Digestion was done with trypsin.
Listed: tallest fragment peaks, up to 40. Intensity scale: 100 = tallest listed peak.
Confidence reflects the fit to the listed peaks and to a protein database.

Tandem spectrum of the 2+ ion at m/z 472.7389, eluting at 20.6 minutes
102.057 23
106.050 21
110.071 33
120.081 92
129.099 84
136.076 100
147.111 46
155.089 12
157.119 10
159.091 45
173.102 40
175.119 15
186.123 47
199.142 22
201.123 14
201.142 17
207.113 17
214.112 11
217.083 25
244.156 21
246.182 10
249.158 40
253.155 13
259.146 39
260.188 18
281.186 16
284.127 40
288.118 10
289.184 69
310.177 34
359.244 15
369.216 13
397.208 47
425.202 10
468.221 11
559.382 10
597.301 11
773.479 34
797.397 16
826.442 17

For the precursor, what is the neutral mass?
943.463 Da, from (m/z − 1.00728) × 2.

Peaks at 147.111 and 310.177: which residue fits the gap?
Measured gap 163.066 versus residue mass 163.063: a match to tyrosine (Y).

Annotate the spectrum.
147.11 is y1 +K, 310.18 is y2 +Y, 425.20 is y3 +D, 797.40 is y7, 207.11 is a2, 288.12 is internal ATD, 120.08 is imm. F, 136.08 is imm. Y

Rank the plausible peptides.
FSIATDYK (prob. 98%)

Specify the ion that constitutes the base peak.
The ion at m/z 136.076 is imm. Y, corresponding to the immonium ion of tyrosine.

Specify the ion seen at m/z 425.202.
The signal at m/z 425.202 corresponds to y3, namely the last 3 residues (DYK), charge 1+.